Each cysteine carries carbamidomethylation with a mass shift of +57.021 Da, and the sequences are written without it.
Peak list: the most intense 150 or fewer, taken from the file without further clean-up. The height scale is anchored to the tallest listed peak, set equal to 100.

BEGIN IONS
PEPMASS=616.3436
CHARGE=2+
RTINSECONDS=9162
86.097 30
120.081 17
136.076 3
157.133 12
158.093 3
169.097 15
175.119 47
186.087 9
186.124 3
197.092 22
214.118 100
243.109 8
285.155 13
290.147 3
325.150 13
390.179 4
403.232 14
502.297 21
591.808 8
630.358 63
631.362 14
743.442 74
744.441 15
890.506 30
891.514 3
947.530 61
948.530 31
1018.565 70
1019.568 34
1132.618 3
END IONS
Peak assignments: 175.119: y1 | 290.147: y2 | 403.232: y3 | 502.297: y4 | 630.358: y5 | 743.442: y6 | 890.506: y7 | 947.530: y8 | 1018.565: y9 | 1132.618: y10 | 214.118: b2 | 285.155: b3 | 158.093: y1-NH3 | 197.092: b2-NH3 | 325.150: b4-NH3 | 186.124: a2 | 186.087: internal NA | 243.109: internal NAG | 390.179: internal NAGF | 86.097: immonium L/I | 120.081: immonium F | 631.362: y5 isotope | 744.441: y6 isotope | 891.514: y7 isotope | 948.530: y8 isotope | 1019.568: y9 isotope
Interpretation: VNAGFIQVIDR
Est. probability: 0.85
Not ruled out: VNAGFLQVIDR (0.15)
Chemical formula: C55H90N16O16
Error: +0.5 ppm
Intensity explained: 95%
Measured neutral mass: 1230.673 Da

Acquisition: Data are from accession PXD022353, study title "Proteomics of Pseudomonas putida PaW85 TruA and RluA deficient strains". The specimen is from Pseudomonas putida KT2440. Sample conditions: strain: PaW85 (KT2440 isogenic); material: whole cells; genotype: truA deletion; medium: M9 glucose + casamino acids; time: mid-log phase. Proteins were cut into peptides with trypsin. Instrument for these spectra: LTQ Orbitrap XL.